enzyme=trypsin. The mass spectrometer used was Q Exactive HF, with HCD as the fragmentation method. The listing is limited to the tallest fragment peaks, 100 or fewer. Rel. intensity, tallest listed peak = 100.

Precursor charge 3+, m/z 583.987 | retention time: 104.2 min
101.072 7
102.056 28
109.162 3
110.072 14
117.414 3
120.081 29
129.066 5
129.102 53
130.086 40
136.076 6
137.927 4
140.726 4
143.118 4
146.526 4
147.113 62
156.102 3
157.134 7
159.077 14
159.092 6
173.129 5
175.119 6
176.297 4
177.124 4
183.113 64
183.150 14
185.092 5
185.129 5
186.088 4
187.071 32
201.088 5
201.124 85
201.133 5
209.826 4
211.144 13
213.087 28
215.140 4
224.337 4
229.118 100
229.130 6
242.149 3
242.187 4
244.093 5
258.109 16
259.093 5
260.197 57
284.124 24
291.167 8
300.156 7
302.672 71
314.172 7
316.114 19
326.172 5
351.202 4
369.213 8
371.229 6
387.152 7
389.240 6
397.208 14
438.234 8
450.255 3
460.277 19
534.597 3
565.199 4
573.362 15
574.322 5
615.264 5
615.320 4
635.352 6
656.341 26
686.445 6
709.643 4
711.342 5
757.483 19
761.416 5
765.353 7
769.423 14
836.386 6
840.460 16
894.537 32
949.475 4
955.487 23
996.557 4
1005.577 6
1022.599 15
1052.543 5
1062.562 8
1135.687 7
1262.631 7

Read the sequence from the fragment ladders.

For the precursor at m/z 583.987 in charge state 3+, the neutral mass is 1748.939 Da.

y series read C-terminus first; origin at water plus a proton (19.018):
y1 147.113: +128.095 = K
y2 260.197: +113.084 = L/I
y3 389.240: +129.043 = E
y4 460.277: +71.037 = A
y5 573.362: +113.085 = L/I
y6 686.445: +113.083 = L/I
y7 757.483: +71.038 = A
y8 894.537: +137.054 = H
y9 1022.599: +128.062 = Q
y10 1135.687: +113.088 = L/I
Step from the final y ion to the whole peptide (MH+): 614.26 = residues left unassigned

Series: b; read from: N-terminus; start: a proton (1.007):
b2 229.118: +228.111 = a gap that could be D + L/I, or E + V, or M + P
b3 300.156: +71.038 = A
b 615.264: +315.108 = a gap that could be E + W

Partial sequence: (228.111 Da)A(315.108 Da)LQHALLAELK. L is written for L/I.

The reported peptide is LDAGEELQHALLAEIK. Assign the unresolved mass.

Gap 228.111 -> LD (228.111)
Gap 315.108 -> GEE (315.107)
Whole peptide: calculated 1748.931 Da, measured 1748.939.

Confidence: very high, 99%
Marked peaks:
- b2+, 229.12
- a2+, 201.12
- y1+, 147.11
- y2+, 260.20
- y1-H2O+, 129.10
- y1-NH3+, 130.09
- y8+, 894.54
- internal-DA, 187.07
- Imm-E, 102.06
- internal-GEE, 316.11
- y7+, 757.48
- y4+, 460.28
- internal-AGE, 258.11
- y5+, 573.36
- y9+, 1022.60
- Imm-H, 110.07
- internal-DA-CO, 159.08
- y10+, 1135.69
- Imm-Q, 101.07
- b3+, 300.16
- internal-LAE, 314.17
- internal-AGEE, 387.15
- internal-AL-CO, 157.13
- y3-H2O+, 371.23
- y9-NH3+, 1005.58
- y3+, 389.24
- y6+, 686.45
- internal-DAG, 244.09
- internal-EE, 259.09
- b6+, 615.26
- y14++, 761.42
- internal-AL, 185.13
- internal-AE, 201.09
- internal-AG, 129.07
- y2-H2O+, 242.19
- internal-LQ, 242.15